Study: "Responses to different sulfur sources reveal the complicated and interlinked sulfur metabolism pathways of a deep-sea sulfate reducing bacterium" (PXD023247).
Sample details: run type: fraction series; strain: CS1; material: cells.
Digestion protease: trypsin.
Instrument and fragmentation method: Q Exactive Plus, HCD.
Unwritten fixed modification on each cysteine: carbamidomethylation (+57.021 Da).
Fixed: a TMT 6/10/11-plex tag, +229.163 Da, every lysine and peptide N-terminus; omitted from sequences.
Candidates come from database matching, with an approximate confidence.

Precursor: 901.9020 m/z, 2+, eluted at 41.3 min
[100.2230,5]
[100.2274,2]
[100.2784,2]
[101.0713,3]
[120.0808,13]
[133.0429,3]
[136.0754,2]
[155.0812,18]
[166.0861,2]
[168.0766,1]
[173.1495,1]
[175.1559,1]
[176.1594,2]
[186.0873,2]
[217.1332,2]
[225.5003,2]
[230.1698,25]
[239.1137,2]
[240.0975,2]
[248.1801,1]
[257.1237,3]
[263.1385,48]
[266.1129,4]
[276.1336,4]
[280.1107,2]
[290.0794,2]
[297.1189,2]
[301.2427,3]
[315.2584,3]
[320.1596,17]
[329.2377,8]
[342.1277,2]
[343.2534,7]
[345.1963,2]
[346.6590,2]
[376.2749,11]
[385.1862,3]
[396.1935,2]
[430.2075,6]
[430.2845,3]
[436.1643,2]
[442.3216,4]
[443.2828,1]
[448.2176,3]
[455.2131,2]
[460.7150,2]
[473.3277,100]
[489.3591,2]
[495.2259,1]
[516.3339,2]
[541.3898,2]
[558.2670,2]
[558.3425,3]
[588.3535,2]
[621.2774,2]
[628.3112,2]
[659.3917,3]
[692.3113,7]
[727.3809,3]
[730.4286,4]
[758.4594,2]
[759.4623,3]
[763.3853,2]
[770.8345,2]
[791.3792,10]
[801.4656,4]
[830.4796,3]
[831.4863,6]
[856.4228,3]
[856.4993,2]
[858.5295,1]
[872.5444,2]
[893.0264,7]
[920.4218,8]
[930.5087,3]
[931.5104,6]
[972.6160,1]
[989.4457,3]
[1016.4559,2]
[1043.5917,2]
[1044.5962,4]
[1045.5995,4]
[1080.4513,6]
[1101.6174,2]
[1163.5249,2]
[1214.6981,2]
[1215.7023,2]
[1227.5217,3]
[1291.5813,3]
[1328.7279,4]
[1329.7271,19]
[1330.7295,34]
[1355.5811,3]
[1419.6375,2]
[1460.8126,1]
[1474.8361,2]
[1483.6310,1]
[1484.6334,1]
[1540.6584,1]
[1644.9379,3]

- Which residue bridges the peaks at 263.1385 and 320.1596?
  The match is glycine (G): gap 57.0211, residue mass 57.0215.

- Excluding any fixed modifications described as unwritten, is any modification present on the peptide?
  Yes (oxidation on M2).

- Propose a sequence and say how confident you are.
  {"DM(ox)EAVECFQQGPF": 0.99}

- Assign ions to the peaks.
  - y1, 166.0861
- y2, 263.1385
- y3, 320.1596
- y4, 448.2176
- b1, 345.1963
- b3, 621.2774
- b4, 692.3113
- b5, 791.3792
- b6, 920.4218
- b7, 1080.4513
- b8, 1227.5217
- b9, 1355.5811
- b10, 1483.6310
- b11, 1540.6584
- y4-H2O, 430.2075
- b4-CH4SO, 628.3112
- b5-CH4SO, 727.3809
- b6-CH4SO, 856.4228
- b7-CH4SO, 1016.4559
- b8-CH4SO, 1163.5249
- b9-CH4SO, 1291.5813
- b10-CH4SO, 1419.6375
- a5, 763.3853
- int(CFQ), 436.1643
- Q immonium, 101.0713
- F immonium, 120.0808
- C(cam) immonium, 133.0429
- tag ion, 230.1698
- b10 13C, 1484.6334

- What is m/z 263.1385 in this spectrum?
  The peak at m/z 263.1385 is the ion y2, which here means the last 2 residues (PF), charge 1+.

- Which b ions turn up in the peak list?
  b1, b3, b4, b5, b6, b7, b8, b9, b10 and b11.